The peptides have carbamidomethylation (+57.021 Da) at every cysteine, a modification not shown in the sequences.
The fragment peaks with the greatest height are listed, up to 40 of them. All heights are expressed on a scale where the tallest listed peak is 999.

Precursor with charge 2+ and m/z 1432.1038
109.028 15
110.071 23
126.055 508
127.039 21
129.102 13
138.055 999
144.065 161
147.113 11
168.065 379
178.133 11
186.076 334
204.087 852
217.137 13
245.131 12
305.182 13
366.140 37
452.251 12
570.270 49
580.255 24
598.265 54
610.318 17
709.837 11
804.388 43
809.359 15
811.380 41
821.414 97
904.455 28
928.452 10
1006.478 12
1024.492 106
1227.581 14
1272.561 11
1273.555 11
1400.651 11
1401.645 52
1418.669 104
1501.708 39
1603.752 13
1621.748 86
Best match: IMESHPNGTFSAK carrying about 1445 Da of N-glycan of unsettled composition
Certainty: fairly confident
Other possibilities: -
Measured neutral mass: 2862.193 Da
Ion assignments: 110.071 immonium H; 129.102 y1-H2O; 138.055 HexNAc fragment oxonium; 144.065 HexNAc fragment oxonium; 147.113 y1; 168.065 HexNAc-2H2O oxonium; 186.076 HexNAc-H2O oxonium; 204.087 HexNAc oxonium; 217.137 a2; 245.131 b2; 305.182 y3; 366.140 HexHexNAc oxonium; 452.251 y4; 570.270 a5; 580.255 b5-H2O; 598.265 b5; 610.318 y6; 709.837 Y0(2+); 804.388 y8-NH3; 809.359 b7; 811.380 Y1(2+); 821.414 y8; 1272.561 b12; 1273.555 b12 13C; 1418.669 Y0; 1621.748 Y1

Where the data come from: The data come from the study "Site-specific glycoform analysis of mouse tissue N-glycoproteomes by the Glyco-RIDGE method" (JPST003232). Species of origin: Mus musculus. Recorded for this sample: material: spleen. The protease used was trypsin. Spectra were acquired on LTQ Orbitrap Velos.